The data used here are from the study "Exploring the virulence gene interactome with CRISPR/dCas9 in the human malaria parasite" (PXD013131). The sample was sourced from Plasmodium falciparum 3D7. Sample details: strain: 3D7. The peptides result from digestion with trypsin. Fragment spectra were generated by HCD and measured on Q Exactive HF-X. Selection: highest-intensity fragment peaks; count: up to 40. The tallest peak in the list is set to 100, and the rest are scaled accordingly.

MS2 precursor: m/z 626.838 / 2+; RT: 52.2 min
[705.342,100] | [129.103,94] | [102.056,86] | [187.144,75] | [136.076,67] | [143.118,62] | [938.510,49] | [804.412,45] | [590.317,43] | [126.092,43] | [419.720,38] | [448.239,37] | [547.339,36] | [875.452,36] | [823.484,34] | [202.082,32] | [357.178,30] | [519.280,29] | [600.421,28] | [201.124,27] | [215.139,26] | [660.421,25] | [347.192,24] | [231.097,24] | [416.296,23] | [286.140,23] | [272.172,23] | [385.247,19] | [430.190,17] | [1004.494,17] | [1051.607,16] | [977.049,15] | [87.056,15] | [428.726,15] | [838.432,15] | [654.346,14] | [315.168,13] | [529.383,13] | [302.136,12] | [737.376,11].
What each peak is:
- y2 +PR, 272.172
- y4 +FK, 547.339
- y5 +I, 660.421
- y6 +Y, 823.484
- y7 +D, 938.510
- y8 +L, 1051.607
- b2 +NS, 202.082
- b3 +L, 315.168
- b4 +D, 430.190
- a1, 87.056
- Imm-Y, 136.076
Possible identities:
1. NSLDYIFKPR (99%)
PTMs: none | Molecular formula: C58H89N15O16 | Theoretical neutral mass: 1251.6612 Da | Intensity explained: 24% | Organism: Plasmodium falciparum | Stretches of unproven order: N1-S2, F7-K8, P9-R10